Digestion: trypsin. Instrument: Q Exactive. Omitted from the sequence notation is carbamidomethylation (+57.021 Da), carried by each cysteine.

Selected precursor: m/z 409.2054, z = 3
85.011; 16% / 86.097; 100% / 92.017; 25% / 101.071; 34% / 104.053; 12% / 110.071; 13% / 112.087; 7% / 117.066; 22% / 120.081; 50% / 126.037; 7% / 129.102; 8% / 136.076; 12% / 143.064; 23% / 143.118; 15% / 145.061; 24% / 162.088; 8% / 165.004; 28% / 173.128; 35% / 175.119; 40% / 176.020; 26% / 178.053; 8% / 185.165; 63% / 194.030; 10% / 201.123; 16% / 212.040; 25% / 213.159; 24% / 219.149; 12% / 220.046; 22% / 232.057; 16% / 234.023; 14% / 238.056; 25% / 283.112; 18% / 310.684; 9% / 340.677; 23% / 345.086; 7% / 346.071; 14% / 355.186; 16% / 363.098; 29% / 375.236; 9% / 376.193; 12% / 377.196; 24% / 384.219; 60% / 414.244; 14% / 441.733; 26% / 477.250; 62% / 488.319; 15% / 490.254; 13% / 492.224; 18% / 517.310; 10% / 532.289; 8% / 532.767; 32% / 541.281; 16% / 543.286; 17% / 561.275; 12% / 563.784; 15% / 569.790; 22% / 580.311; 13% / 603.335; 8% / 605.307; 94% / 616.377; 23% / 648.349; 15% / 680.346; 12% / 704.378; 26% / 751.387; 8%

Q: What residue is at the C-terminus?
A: R, that is, arginine.

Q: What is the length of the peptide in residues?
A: Its length is 11 residues.

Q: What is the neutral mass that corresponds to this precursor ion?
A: With 1.00728 as the proton mass, (m/z − 1.00728) × 3 = 1224.594 Da.

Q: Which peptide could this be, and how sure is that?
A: SGQADFAAFRR (fairly high)

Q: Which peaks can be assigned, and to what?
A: [(101.07, "imm Q"), (112.09, "imm R-NH3"), (117.07, "a2"), (120.08, "imm F"), (145.06, "b2"), (175.12, "y1"), (310.68, "y5(2+)"), (384.22, "y6(2+)"), (441.73, "y7(2+)"), (477.25, "y8(2+)"), (532.77, "y9-NH3(2+)"), (541.28, "y9(2+)"), (561.28, "y10-NH3(2+)"), (569.79, "y10(2+)"), (603.34, "y5-NH3")]
Apparently also in the isolation window: VFDLAHEAPAR [z=3] - y4 414.24, y5 543.29, y6 680.35, y7 751.39